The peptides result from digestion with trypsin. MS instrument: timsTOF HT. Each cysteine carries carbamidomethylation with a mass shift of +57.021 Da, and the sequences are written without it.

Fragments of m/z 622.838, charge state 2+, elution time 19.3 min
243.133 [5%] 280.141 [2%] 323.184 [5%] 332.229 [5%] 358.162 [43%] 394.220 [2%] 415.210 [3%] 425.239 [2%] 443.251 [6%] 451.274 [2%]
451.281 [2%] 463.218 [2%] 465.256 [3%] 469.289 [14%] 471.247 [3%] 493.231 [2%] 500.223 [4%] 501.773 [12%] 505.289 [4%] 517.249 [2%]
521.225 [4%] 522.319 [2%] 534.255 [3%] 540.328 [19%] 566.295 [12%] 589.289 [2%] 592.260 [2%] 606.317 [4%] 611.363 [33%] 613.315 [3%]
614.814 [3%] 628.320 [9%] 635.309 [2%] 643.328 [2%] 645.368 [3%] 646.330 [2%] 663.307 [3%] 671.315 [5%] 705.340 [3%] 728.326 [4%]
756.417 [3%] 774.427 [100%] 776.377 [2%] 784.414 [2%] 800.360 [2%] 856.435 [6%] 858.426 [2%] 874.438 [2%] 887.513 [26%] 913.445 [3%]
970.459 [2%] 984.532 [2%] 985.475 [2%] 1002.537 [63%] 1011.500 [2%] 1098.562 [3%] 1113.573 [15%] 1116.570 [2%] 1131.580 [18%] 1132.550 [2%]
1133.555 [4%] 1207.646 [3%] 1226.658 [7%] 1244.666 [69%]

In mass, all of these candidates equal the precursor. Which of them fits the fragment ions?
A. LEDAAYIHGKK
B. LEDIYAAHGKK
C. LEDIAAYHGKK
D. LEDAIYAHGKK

B
Matched fragment ions of the b and y series: 14 for A, 18 for B, 16 for C and 15 for D.

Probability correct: 99%
Peak identities: {"243.133": "b2", "280.141": "internal-AAH", "323.184": "internal-HGK", "332.229": "y3", "358.162": "b3", "394.220": "internal-AHGK", "443.251": "a4", "451.281": "y4-H2O", "463.218": "internal-DIYA", "469.289": "y4", "471.247": "b4", "501.773": "y9^2+", "521.225": "internal-EDIY", "540.328": "y5", "566.295": "y10^2+", "611.363": "y6", "705.340": "b6", "774.427": "y7", "776.377": "b7", "887.513": "y8", "913.445": "b8", "970.459": "b9", "984.532": "y9-H2O", "1002.537": "y9", "1098.562": "b10", "1113.573": "y10-H2O", "1131.580": "y10", "1244.666": "parent"}